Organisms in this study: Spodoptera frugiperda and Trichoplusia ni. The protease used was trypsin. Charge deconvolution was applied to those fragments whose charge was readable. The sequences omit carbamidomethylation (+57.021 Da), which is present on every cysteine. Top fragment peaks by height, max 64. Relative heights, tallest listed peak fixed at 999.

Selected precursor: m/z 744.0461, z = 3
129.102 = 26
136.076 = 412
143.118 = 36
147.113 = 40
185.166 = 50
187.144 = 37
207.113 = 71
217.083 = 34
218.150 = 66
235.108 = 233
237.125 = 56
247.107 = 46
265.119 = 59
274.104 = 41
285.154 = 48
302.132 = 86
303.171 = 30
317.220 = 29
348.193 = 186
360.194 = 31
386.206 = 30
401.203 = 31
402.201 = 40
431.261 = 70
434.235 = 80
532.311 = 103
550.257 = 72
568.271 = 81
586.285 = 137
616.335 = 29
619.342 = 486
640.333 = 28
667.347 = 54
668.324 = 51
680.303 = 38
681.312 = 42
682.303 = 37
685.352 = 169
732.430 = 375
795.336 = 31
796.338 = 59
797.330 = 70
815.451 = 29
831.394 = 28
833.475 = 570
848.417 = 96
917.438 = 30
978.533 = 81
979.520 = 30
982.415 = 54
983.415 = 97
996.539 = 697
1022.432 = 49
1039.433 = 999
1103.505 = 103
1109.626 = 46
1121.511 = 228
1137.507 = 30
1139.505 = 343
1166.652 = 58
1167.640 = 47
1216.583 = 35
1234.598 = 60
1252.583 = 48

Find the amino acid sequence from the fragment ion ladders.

Neutral mass 2229.116 Da (precursor m/z 744.0461, 3+).

Here is the y series, read from the C-terminus and starting from water plus a proton (19.018):
y1 147.113: +128.095 = K
y2 218.150: +71.037 = A
y3 317.220: +99.070 = V
y4 431.261: +114.041 = N
y5 532.311: +101.050 = T
y6 619.342: +87.031 = S
y7 732.430: +113.088 = L/I
y8 833.475: +101.045 = T
y9 996.539: +163.064 = Y
y10 1109.626: +113.087 = L/I
y11 1166.652: +57.026 = G
From the last y ion to the whole peptide (MH+): 1063.47 = a stretch of undetermined residues

b ladder from the N-terminus, baseline proton = 1.007:
b? 285.154: +284.147 = a gap that could be F + H, or Q + R
b? 386.206: +101.052 = T
b? 586.285: +200.079 = a gap that could be A + E
b? 685.352: +99.067 = V
b? 848.417: +163.065 = Y
b? 1121.511: +273.094 = a gap that could be S + W
b? 1234.598: +113.087 = L/I

Joining the ladders at b 848.417 and y 1166.652: 216.06 = a gap that could be D + T, or E + S

Result: [284.147 Da]T[200.079 Da]VY[216.06 Da]GLYTLSTNVAK, incomplete where a mass is shown. L is written for L/I.

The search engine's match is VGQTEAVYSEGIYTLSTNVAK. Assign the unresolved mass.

- VGQ: calculated 284.148, observed 284.147
- EA: calculated 200.080, observed 200.079
- SE: calculated 216.075, observed 216.06
Peptide mass: 2229.116 Da (calculated).

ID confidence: 99%
Peak identities: {"y9": 996.539, "y8": 833.475, "y6": 619.342, "Y immonium": 136.076, "y7": 732.430, "b11": 1121.511, "b7": 685.352, "b6": 586.285, "y5": 532.311, "b11-H2O": 1103.505, "b8": 848.417, "y9-H2O": 978.533, "b6-H2O": 568.271, "y4": 431.261, "y2": 218.150, "b12": 1234.598, "internal-YT": 265.119, "y11": 1166.652, "internal-YT-CO": 237.125, "b7-H2O": 667.347, "b7-NH3": 668.324, "b3": 285.154, "y10": 1109.626, "internal-YT-H2O": 247.107, "internal-SEG": 274.104, "internal-STNV": 402.201, "y1": 147.113, "b12-H2O": 1216.583, "internal-SE": 217.083, "internal-TEAV": 401.203, "b9-H2O": 917.438, "y9-NH3": 979.520, "b4": 386.206, "y3": 317.220, "b8-NH3": 831.394, "a2": 129.102}